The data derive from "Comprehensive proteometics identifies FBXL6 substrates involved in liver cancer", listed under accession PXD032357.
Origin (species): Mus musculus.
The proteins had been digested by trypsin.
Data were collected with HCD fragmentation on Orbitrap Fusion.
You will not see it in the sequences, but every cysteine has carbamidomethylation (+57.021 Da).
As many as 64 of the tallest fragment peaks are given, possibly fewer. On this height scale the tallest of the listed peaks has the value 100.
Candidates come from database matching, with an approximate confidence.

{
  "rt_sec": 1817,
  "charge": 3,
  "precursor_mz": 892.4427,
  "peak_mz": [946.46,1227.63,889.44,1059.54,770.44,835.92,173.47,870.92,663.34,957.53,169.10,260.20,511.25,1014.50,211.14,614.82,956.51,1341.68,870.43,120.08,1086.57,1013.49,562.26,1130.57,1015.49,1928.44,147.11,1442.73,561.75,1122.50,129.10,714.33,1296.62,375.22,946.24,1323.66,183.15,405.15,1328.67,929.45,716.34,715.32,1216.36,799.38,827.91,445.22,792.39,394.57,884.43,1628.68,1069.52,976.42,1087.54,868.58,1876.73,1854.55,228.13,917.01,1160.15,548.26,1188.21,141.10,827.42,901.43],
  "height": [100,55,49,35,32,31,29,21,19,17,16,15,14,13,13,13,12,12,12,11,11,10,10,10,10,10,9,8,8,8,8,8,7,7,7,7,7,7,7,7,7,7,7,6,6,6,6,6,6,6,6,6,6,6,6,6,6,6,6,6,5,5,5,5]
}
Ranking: {"M[Oxidation]QEK[GG]QEAFVLNPAIGPEGLSGSSR": 0.90}
Calculated mass: 2674.3021 Da
Error: +1.6 ppm
Matched intensity: 46%
Cleavages seen: 10 of 23
Protein's organism: Mus musculus
Order taken from the database: M1-E3, K4-F8, V9-L10, G18-R24
Interpreted peaks: immonium F 120.08; PA-CO internal 141.10; PA internal 169.10; LN internal 228.13; b3 405.15; y9++ 445.22; b8++ 561.75; b8++ isotope 562.26; y7 663.34; b11-NH3++ 716.34; y8 792.39; y9 889.44; y10-NH3 929.45; y10 946.46; y11 1059.54; b8 1122.50; y12 1130.57; y13 1227.63; y14-H2O 1323.66; y14 1341.68